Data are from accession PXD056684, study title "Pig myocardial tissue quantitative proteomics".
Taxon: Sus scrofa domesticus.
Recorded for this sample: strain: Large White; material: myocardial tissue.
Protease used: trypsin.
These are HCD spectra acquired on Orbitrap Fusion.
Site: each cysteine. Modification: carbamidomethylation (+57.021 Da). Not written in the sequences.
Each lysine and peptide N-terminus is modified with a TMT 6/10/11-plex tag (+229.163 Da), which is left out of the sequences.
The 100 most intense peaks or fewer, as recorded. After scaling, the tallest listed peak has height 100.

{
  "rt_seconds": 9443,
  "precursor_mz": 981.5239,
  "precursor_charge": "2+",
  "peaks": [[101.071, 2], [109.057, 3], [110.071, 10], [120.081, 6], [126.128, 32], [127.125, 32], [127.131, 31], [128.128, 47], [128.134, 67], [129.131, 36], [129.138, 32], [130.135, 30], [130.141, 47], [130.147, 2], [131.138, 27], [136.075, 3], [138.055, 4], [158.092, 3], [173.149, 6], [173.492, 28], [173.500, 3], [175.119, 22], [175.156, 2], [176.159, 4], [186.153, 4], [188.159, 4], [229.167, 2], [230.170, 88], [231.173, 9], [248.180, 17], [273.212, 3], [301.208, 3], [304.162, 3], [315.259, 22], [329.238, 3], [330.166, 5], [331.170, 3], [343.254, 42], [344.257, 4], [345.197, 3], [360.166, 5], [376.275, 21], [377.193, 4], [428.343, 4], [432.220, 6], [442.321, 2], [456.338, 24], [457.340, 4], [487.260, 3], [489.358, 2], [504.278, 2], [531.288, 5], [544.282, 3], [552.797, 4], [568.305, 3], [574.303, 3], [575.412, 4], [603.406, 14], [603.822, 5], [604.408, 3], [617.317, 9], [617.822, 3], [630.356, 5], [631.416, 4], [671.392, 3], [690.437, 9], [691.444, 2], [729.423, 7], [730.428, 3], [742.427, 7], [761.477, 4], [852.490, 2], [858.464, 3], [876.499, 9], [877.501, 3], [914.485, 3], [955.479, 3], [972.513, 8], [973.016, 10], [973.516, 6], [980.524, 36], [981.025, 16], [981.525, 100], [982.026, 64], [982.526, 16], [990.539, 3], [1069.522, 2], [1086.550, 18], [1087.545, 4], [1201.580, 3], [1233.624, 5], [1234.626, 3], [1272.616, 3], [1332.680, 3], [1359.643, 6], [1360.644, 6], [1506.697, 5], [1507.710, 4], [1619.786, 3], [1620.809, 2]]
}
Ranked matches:
* LLFSADNNEVVVGAER - 99%
Elemental formula: C83[13C]4H141N22[15N]O28
Calculated mass: 1961.0421 Da
Error: -4.5 ppm
Intensity explained: 78%
Bonds covered: 14 of 15
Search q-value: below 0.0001
Interpreted peaks: 175.119: y1, 304.162: y2, 432.220: y4, 531.288: y5, 630.356: y6, 729.423: y7, 858.464: y8, 972.513: y9, 1086.550: y10, 1201.580: y11, 1272.616: y12, 1359.643: y13, 1506.697: y14, 1619.786: y15, 343.254: b1, 456.338: b2, 603.406: b3, 690.437: b4, 761.477: b5, 876.499: b6, 990.539: b7, 1233.624: b9, 158.092: y1-NH3, 955.479: y9-NH3, 1069.522: y10-NH3, 315.259: a1, 428.343: a2, 575.412: a3, 981.525: prec++, 120.081: Imm-F, 230.170: tag ion, 126.128: reporter ion, 127.125: reporter ion, 127.131: reporter ion, 128.128: reporter ion, 128.134: reporter ion, 129.131: reporter ion, 129.138: reporter ion, 130.135: reporter ion, 130.141: reporter ion, 130.147: reporter ion, 131.138: reporter ion, 231.173: tag ion M+1, 344.257: b1 M+1, 457.340: b2 M+1, 604.408: b3 M+1, 691.444: b4 M+1, 730.428: y7 M+1, 877.501: b6 M+1, 973.516: y9 M+1, 982.026: prec++ M+1, 982.526: prec++ M+2, 1087.545: y10 M+1, 1234.626: b9 M+1, 1360.644: y13 M+1, 1507.710: y14 M+1